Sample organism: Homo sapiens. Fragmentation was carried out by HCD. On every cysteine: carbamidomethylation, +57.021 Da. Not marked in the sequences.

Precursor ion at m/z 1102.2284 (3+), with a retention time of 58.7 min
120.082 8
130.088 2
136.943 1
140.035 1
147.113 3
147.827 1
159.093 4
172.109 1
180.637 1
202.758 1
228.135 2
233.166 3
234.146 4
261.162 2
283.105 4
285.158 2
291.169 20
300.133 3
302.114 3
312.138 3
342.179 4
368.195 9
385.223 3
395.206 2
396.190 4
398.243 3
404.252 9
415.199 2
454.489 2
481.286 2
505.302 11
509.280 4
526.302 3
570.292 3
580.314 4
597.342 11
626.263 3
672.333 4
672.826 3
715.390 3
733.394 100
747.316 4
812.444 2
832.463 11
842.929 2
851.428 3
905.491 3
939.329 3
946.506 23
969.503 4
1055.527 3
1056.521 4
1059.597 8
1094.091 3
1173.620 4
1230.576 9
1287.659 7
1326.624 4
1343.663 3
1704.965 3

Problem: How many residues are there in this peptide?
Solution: A total of 31 residues.

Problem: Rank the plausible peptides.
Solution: QGNLLASGASDSEIFIWDLNNLNVPMTLGSK
Estimated probability: 99%

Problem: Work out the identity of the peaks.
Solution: immonium F at 120.082; y1-NH3 at 130.088; y1 at 147.113; immonium W at 159.093; int(NL) at 228.135; int(IF-CO) at 233.166; y2 at 234.146; int(IF) at 261.162; b3-NH3 at 283.105; int(GNL) at 285.158; y3 at 291.169; b3 at 300.133; int(WD) at 302.114; int(LNN) at 342.179; b4-H2O at 395.206; b4-NH3 at 396.190; int(GNLL) at 398.243; y4 at 404.252; int(IWD) at 415.199; y5 at 505.302; b5-NH3 at 509.280; b5 at 526.302; b6-NH3 at 580.314; b6 at 597.342; y7-H2O at 715.390; y7 at 733.394; b9 at 812.444; y8 at 832.463; y15-NH3++ at 842.929; y15++ at 851.428; y9 at 946.506; y10 at 1059.597; y11 at 1173.620; b13 at 1230.576; y12 at 1287.659; b14-NH3 at 1326.624; b14 at 1343.663

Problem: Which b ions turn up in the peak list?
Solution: b3, b5, b6, b9, b13 and b14.

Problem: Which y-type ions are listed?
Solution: y1, y2, y3, y4, y5, y7, y8, y9, y10, y11, y12 and y15.

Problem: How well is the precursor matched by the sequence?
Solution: We calculate m/z 1102.2221, so the error is +5.7 ppm.